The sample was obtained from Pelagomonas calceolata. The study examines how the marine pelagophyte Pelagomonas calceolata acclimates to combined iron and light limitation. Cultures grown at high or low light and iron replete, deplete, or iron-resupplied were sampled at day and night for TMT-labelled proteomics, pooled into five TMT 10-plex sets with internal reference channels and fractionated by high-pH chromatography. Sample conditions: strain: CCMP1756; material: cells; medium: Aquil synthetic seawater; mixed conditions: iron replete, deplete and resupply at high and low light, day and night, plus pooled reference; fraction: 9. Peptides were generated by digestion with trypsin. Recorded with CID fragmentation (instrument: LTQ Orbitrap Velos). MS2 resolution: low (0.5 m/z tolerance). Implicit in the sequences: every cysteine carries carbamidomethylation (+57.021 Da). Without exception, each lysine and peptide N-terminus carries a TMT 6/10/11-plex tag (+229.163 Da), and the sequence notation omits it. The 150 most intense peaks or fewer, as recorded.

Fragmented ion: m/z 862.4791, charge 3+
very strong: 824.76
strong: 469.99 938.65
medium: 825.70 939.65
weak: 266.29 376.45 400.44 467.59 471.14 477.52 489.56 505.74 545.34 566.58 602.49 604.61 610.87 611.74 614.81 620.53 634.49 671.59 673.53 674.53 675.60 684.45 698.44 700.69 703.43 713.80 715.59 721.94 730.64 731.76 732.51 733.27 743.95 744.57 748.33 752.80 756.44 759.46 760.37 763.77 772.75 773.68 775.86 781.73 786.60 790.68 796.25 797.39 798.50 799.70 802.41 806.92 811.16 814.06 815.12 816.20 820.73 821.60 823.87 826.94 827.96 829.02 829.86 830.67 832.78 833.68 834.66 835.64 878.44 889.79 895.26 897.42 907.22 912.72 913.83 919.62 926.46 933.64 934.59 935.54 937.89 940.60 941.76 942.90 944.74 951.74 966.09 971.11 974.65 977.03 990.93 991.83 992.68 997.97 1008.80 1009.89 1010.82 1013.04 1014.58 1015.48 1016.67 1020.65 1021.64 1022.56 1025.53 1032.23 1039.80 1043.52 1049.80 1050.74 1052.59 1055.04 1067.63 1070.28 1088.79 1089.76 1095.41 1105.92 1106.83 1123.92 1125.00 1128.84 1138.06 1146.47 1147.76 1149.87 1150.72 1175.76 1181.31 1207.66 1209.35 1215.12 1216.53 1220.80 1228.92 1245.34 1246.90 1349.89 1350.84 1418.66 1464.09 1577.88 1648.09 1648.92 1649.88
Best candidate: SFDALGLSEAEINAPPAPVTK (high, 99%)
Mods: only the fixed ones | Mass error: +0.0 ppm | Intensity explained: 57% | Backbone bonds with an ion: 8 of 20 | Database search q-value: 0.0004 | Protein match: Thiaminase-2/PQQC domain-containing protein (PECAL_6P04440, A0A8J2T1W3) | Residues the ladder does not order: S1-L7, S8-E11, P15-A17, P18-V19
Explained peaks:
m/z 376.45: y1
m/z 477.52: y2
m/z 673.53: y4
m/z 938.65: y7
m/z 469.99: y7(2+)
m/z 1009.89: y8
m/z 1123.92: y9
m/z 933.64: b7
m/z 675.60: b11(2+)
m/z 1648.09: b14
m/z 824.76: b14(2+)
m/z 674.53: y4+i
m/z 939.65: y7+i
m/z 1010.82: y8+i
m/z 1125.00: y9+i
m/z 1648.92: b14+i